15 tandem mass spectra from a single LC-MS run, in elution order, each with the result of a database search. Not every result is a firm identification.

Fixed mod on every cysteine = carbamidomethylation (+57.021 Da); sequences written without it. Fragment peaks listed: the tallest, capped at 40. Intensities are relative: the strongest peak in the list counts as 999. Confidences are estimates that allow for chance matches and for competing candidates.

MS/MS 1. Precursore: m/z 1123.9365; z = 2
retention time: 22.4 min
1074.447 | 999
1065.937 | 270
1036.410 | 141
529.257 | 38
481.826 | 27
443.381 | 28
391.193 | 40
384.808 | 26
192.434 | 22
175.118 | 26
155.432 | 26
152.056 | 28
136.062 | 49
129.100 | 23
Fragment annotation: 175.118 is y1 +R, 391.193 is y3 +SE, 1036.410 is y10, 529.257 is b5
Peptide: KGDVEGS[Phospho]QSQDEGEGSGESER 0.30; else KGDVEGSQS[Phospho]QDEGEGSGESER 0.30
Localization is not certain.

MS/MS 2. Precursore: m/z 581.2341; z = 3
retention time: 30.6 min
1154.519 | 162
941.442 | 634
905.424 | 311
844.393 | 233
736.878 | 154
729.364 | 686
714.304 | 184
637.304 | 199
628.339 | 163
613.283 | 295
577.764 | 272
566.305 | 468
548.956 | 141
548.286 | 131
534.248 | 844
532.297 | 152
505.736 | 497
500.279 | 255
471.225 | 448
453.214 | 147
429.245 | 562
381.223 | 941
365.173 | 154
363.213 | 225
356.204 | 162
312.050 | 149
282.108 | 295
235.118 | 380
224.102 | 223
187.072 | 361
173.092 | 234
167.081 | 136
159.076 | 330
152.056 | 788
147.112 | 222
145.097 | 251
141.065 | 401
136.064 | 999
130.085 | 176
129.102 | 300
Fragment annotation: 147.112 is y1 +K, 381.223 is y3 +PH, 566.305 is y5 +GQ, 729.364 is y6 +Y, 844.393 is y7 +D, 941.442 is y8 +P, 471.225 is y8 2+, 187.072 is b2 +AD, 129.102 is y1-H2O, 130.085 is y1-NH3, 363.213 is y3-H2O, 505.736 is y9-H3PO4 2+, 534.248 is y10-H3PO4 2+, 1154.519 is y11-H3PO4, 577.764 is y11-H3PO4 2+, 613.283 is y12-H3PO4 2+, 159.076 is a2, 145.097 is internal-TA-CO, 173.092 is internal-TA, 235.118 is internal-PH
Peptide: ADMTASGS[Phospho]PDYGQPHK 0.99
Mass error: -0.6 ppm

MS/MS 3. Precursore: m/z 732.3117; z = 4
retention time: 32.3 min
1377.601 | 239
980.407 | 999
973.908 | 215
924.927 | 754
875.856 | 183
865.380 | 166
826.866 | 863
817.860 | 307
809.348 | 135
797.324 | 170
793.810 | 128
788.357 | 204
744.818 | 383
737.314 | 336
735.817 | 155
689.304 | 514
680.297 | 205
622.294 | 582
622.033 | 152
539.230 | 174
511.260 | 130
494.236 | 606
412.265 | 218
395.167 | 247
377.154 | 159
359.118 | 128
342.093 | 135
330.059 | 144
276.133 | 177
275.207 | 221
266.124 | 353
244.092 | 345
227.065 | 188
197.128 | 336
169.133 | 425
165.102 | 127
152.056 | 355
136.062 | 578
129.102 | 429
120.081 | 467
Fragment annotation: 275.207 is y2 +KK, 412.265 is y3 +H, 875.856 is y15 2+, 973.908 is y17 2+ +PV, 266.124 is b2 +HQ, 395.167 is b3 +E, 494.236 is b4 +V, 622.294 is b5 +Q, 737.314 is b6 +D, 865.380 is b7 +Q, 980.407 is b8 +D, 539.230 is b9 2+ +P, 129.102 is y1-H2O, 1377.601 is y13-H3PO4, 689.304 is y13-H3PO4 2+, 793.810 is y14-NH3 2+, 826.866 is y15-H3PO4 2+, 924.927 is y17-H3PO4 2+, 377.154 is b3-H2O, 169.133 is internal-PV-CO, 197.128 is internal-PV, 244.092 is internal-QD, 276.133 is internal-FQ, 359.118 is internal-DQD, 120.081 is Imm-F
Peptide: HQEVQDQDPVFQGS[Phospho]DSSGYQSDHKK 0.30; else HQEVQDQDPVFQGSDSSGYQS[Phospho]DHKK 0.30; else HQEVQDQDPVFQGSDS[Phospho]SGYQSDHKK 0.25; else HQEVQDQDPVFQGSDSS[Phospho]GYQSDHKK 0.15
Localization is not certain.

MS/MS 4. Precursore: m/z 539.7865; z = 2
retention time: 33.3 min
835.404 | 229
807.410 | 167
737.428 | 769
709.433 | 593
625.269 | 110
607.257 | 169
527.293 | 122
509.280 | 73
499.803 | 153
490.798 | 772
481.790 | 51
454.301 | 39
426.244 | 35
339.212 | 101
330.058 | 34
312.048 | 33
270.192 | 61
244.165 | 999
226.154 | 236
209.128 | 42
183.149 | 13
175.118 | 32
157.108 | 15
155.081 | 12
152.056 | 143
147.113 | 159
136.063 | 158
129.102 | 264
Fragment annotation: 147.113 is y1 +K, 244.165 is y2 +P, 454.301 is y4 +PL, 270.192 is b2 +RL, 625.269 is b5 +S[Phospho]ST, 835.404 is b7 +PL, 129.102 is y1-H2O, 226.154 is y2-H2O, 339.212 is b3-H3PO4, 426.244 is b4-H3PO4, 527.293 is b5-H3PO4, 607.257 is b5-H2O, 737.428 is b7-H3PO4, 807.410 is a7, 490.798 is parent-H3PO4 2+
Peptide: RLS[Phospho]STPLPK 0.70; else RLSS[Phospho]TPLPK 0.15; else RLSST[Phospho]PLPK 0.10
Localization is not certain.

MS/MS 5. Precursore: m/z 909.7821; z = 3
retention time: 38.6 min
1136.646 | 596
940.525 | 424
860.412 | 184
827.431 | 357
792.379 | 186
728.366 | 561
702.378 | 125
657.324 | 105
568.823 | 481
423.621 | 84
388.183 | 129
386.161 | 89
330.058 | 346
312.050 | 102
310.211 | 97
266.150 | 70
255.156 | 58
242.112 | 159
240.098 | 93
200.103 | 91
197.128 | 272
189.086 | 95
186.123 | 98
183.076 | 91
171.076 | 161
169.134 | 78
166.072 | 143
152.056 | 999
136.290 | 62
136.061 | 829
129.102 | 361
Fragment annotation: 657.324 is y6, 728.366 is y7 +A, 827.431 is y8 +V, 940.525 is y9 +I, 1136.646 is y11 +PV, 568.823 is y11 2+, 189.086 is b2 +ST, 388.183 is b4 +AQ, 129.102 is y1-H2O, 702.378 is y14-H3PO4 2+, 171.076 is b2-H2O, 242.112 is b3-H2O, 169.134 is internal-PV-CO, 186.123 is internal-GK, 197.128 is internal-PV, 200.103 is internal-AQ, 310.211 is internal-PVI
Peptide: STAQQELDGKPAS[Phospho]PTPVIVASHTANK 0.55; else STAQQELDGKPASPT[Phospho]PVIVASHTANK 0.35
Localization is not certain.

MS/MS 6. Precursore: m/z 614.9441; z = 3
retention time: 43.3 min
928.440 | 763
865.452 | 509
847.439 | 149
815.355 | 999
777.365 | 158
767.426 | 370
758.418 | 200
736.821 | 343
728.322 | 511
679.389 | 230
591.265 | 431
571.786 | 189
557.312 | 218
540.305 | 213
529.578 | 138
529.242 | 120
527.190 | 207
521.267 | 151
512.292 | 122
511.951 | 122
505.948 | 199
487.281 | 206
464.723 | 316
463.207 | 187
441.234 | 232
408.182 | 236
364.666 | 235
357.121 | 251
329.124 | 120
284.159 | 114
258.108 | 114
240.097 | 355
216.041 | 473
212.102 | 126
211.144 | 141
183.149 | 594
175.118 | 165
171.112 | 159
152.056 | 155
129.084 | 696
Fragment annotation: 175.118 is y1 +R, 463.207 is y3 +CQ, 591.265 is y4 +Q, 728.322 is y5 +H, 364.666 is y5 2+, 815.355 is y6 +S, 408.182 is y6 2+, 928.440 is y7 +L, 464.723 is y7 2+, 521.267 is y8 2+ +I, 571.786 is y9 2+ +T, 736.821 is y11 2+ +Y[Phospho]S, 529.242 is y12 3+ +L, 258.108 is b2 +EQ, 240.097 is b2-H2O, 329.124 is internal-LY[Phospho]-CO, 357.121 is internal-LY[Phospho], 216.041 is Imm-Y(ph), 529.578 is y12 3+ M+1
Peptide: EQLY[Phospho]STILSHQCQR 0.60; else EQLYS[Phospho]TILSHQCQR 0.35
Localization is not certain.

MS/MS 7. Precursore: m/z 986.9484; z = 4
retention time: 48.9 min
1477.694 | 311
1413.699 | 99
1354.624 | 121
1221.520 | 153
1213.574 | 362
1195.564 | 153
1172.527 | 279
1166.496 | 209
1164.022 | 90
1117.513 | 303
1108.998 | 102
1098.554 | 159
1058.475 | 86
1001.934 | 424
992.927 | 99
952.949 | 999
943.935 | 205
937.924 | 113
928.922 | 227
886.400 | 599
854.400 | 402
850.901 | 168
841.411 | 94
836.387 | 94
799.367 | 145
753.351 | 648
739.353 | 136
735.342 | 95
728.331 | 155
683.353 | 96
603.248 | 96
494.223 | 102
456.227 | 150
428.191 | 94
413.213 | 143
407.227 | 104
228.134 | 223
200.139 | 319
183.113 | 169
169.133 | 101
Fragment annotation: 413.213 is y3 +HEK, 753.351 is y6 +PQD, 854.400 is y7 +T, 1195.564 is y10 +NQV, 1477.694 is y13 +PGQ, 739.353 is y13 2+, 1001.934 is y18 2+, 1166.496 is y22 2+, 228.134 is b2 +QV, 683.353 is b6, 735.342 is y6-H2O, 836.387 is y7-H2O, 952.949 is y18-H3PO4 2+, 992.927 is y18-H2O 2+, 1117.513 is y22-H3PO4 2+, 1221.520 is y23-H2O 2+, 407.227 is b4-NH3, 1354.624 is b14-H2O, 200.139 is a2, 456.227 is internal-PVMQ
Peptide: QVPVMQGTGMQGASIQGGSQPGGFS[Phospho]PGQNQVTPQDHEK 0.90
Mass error: +0.7 ppm | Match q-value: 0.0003

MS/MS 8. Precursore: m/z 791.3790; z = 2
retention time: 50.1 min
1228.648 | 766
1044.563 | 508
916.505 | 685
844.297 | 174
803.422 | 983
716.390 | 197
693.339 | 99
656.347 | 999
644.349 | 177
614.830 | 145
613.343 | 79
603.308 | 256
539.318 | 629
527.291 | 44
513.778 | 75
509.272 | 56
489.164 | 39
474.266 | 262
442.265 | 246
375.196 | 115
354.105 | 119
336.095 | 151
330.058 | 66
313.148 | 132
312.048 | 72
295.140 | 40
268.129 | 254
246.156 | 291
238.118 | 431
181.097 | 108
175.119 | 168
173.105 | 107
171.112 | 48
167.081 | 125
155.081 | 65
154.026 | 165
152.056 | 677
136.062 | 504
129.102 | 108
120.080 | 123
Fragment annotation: 175.119 is y1 +R, 246.156 is y2 +A, 375.196 is y3 +E, 474.266 is y4 +V, 603.308 is y5 +E, 716.390 is y6 +I, 803.422 is y7 +S, 916.505 is y8 +L, 1044.563 is y9 +Q, 1228.648 is y11 +PS, 614.830 is y11 2+, 354.105 is b3 +ATT[Phospho], 513.778 is y9-H2O 2+, 656.347 is y12-H3PO4 2+, 155.081 is b2-H2O, 336.095 is b3-H2O, 295.140 is internal-PSQ-H2O, 313.148 is internal-PSQ, 442.265 is internal-QLSI
Peptide: ATT[Phospho]PSQLSIEVEAR 0.95
Mass error: -0.8 ppm

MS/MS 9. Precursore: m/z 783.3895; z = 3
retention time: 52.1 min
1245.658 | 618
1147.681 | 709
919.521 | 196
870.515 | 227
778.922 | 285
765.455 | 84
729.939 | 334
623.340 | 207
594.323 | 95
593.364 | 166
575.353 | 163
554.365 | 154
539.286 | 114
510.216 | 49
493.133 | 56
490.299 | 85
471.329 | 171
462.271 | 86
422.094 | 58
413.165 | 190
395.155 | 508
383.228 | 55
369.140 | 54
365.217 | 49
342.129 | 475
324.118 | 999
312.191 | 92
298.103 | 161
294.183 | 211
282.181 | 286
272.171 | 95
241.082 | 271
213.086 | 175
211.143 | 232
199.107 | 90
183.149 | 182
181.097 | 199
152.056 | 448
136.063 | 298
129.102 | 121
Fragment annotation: 471.329 is y4, 539.286 is y9 2+, 1245.658 is y11 +PA, 623.340 is y11 2+, 778.922 is y14 2+ +PTI, 919.521 is y17 2+ +PLA, 129.102 is y1-H2O, 554.365 is y5-H3PO4, 490.299 is y9-H3PO4 2+, 1147.681 is y11-H3PO4, 729.939 is y14-H3PO4 2+, 765.455 is y15-H3PO4 2+, 870.515 is y17-H3PO4 2+, 241.082 is b2-H3PO4, 342.129 is b3-H3PO4, 422.094 is b3-H2O, 413.165 is b4-H3PO4, 493.133 is b4-H2O, 510.216 is b5-H3PO4, 181.097 is internal-PT-H2O, 183.149 is internal-PL-CO, 199.107 is internal-PT, 211.143 is internal-PL, 282.181 is internal-APL, 294.183 is internal-PTI-H2O, 312.191 is internal-PTI, 383.228 is internal-TAPL, 593.364 is internal-PLAPTI, 594.323 is internal-PAPAEK
Peptide: [Acetyl]-S[Phospho]ETAPLAPTIPAPAEKT[Phospho]PVKK 0.95
Mass error: -0.5 ppm

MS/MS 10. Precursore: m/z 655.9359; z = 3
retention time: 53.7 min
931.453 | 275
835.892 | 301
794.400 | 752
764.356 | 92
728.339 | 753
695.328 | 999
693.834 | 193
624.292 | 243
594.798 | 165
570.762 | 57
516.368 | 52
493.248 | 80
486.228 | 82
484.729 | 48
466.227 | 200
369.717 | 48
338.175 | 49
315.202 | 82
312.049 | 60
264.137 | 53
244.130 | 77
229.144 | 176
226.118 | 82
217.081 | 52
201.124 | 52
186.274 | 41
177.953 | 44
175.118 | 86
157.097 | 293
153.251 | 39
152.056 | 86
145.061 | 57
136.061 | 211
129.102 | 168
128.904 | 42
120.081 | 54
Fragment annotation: 175.118 is y1 +R, 493.248 is y4 +GNF, 624.292 is y5 +M, 695.328 is y6 +A, 794.400 is y7 +V, 931.453 is y8 +H, 466.227 is y8 2+, 594.798 is y11 2+ +GSI, 157.097 is b2 +VG, 244.130 is b3 +S, 693.834 is y13-H3PO4 2+, 226.118 is b3-H2O, 129.102 is a2, 145.061 is internal-GS, 201.124 is internal-SI, 120.081 is Imm-F
Peptide: VGSAS[Phospho]S[Phospho]EGSIHVAMGNFR 0.65; else VGS[Phospho]ASS[Phospho]EGSIHVAMGNFR 0.25
Localization is not certain.

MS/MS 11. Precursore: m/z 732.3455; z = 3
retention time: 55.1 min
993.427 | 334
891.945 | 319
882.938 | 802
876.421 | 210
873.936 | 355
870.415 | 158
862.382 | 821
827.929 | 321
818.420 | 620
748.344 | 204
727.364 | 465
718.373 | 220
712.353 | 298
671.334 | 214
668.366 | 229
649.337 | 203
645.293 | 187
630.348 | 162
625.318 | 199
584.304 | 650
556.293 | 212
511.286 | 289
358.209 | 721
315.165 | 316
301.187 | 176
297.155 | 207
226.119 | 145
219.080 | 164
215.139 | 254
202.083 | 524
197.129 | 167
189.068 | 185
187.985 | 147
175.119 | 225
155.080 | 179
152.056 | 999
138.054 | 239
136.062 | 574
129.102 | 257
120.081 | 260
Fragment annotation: 301.187 is y3 +PGK, 358.209 is y4 +G, 584.304 is y6 +PE, 671.334 is y7 +S, 649.337 is y12 2+, 876.421 is y16 2+, 202.083 is b2 +NS, 315.165 is b3 +L, 129.102 is y1-H2O, 727.364 is y14-H3PO4 2+, 891.945 is y17-H3PO4 2+, 297.155 is b3-H2O, 993.427 is b9-H2O, 870.415 is b16-H3PO4 2+
Peptide: NSLESIS[Phospho]SIDRELSPEGPGK 0.45; else NSLESISS[Phospho]IDRELSPEGPGK 0.35
Localization is not certain.

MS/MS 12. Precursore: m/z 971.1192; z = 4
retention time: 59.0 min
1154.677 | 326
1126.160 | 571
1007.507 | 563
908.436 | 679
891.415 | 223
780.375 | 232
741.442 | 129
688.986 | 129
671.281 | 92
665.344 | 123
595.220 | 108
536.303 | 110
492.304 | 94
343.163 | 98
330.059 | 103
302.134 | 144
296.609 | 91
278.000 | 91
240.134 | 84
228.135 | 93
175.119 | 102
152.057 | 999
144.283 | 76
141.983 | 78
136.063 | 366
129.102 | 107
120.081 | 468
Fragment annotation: 536.303 is y4, 665.344 is y5 +E, 780.375 is y6 +D, 908.436 is y7 +Q, 1007.507 is y8 +V, 302.134 is b3 +SDV, 129.102 is y1-H2O, 891.415 is y7-NH3, 228.135 is internal-VQ, 343.163 is internal-DVQ, 120.081 is Imm-F
Peptide: SDVQEES[Phospho]EGSDTDDNKDS[Phospho]AAFEDNEVQDEFLEK 0.15; else SDVQEES[Phospho]EGS[Phospho]DTDDNKDSAAFEDNEVQDEFLEK 0.10; else SDVQEESEGS[Phospho]DTDDNKDS[Phospho]AAFEDNEVQDEFLEK 0.10; else SDVQEES[Phospho]EGSDT[Phospho]DDNKDSAAFEDNEVQDEFLEK 0.05
Localization is not certain.

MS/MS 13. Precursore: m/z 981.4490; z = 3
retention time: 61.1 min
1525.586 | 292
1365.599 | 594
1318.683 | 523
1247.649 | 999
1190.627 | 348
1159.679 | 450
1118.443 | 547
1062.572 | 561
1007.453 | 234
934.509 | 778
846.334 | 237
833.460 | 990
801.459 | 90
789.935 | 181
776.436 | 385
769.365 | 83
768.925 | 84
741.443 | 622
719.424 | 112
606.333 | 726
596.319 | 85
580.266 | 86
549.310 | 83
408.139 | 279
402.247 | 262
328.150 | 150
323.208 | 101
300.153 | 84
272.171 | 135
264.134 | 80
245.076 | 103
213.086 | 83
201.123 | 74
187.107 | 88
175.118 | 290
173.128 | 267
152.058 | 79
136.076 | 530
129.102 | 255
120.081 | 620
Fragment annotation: 175.118 is y1 +R, 402.247 is y3 +NL, 549.310 is y4 +F, 606.333 is y5 +G, 719.424 is y6 +L, 776.436 is y7 +G, 833.460 is y8 +G, 934.509 is y9 +T, 1062.572 is y10 +Q, 1190.627 is y12 +GA, 1247.649 is y13 +G, 1318.683 is y14 +A, 846.334 is b8, 1118.443 is b12, 1525.586 is b15 +YED, 580.266 is b6-H3PO4, 245.076 is internal-ED, 408.139 is internal-YED, 120.081 is Imm-F, 136.076 is Imm-Y
Peptide: VPADQS[Phospho]PAGSGAYEDVAGGAQTGGLGFNLR 0.90
Mass error: +0.3 ppm | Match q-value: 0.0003

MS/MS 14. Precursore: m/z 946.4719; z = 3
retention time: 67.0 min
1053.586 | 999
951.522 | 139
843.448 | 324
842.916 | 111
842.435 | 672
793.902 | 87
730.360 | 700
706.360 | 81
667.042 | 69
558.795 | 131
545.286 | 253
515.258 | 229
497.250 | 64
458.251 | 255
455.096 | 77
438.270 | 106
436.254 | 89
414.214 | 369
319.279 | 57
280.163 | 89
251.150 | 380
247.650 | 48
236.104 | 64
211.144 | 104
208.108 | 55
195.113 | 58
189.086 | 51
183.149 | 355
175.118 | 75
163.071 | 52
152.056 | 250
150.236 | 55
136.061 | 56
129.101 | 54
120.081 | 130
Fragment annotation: 175.118 is y1 +R, 458.251 is y3 +PW, 545.286 is y4 +S, 730.360 is y6 +GQ, 843.448 is y7 +L, 1053.586 is y9 +PL, 251.150 is b2 +LH, 414.214 is b3 +Y, 515.258 is b4 +T, 497.250 is b4-H2O, 558.795 is b10-H3PO4 2+, 183.149 is internal-PL-CO, 195.113 is internal-PP, 211.144 is internal-PL, 436.254 is internal-PPLQ
Peptide: LHYTPPLQS[Phospho]PIIDNDPLLGQSPWR 0.90
Mass error: -0.4 ppm | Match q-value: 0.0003

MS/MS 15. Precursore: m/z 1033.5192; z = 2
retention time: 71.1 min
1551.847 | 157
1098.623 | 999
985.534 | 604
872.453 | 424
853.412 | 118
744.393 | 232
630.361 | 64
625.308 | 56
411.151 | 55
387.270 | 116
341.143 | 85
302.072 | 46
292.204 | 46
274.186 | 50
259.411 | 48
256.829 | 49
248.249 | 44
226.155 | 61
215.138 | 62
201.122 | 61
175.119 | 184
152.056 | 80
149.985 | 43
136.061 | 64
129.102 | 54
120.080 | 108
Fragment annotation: 175.119 is y1 +R, 274.186 is y2 +V, 387.270 is y3 +I, 630.361 is y5 +QD, 744.393 is y6 +N, 872.453 is y7 +Q, 985.534 is y8 +I, 1098.623 is y9 +L, 1551.847 is y13, 201.122 is b2 +LS, 341.143 is internal-PEN, 120.080 is Imm-F
Peptide: LSFS[Phospho]PENILIQNQDIVR 0.95
Mass error: -0.3 ppm | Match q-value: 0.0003

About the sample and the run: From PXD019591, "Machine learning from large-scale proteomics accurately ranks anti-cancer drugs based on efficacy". organism=Homo sapiens. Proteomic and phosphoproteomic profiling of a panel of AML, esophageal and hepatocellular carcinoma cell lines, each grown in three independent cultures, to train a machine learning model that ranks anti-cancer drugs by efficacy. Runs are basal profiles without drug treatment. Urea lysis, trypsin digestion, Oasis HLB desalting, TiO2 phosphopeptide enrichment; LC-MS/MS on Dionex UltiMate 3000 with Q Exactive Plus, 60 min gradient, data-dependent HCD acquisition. Sample conditions: material: cancer cell line. Digested with trypsin. Measurements were performed with Q Exactive Plus as the instrument.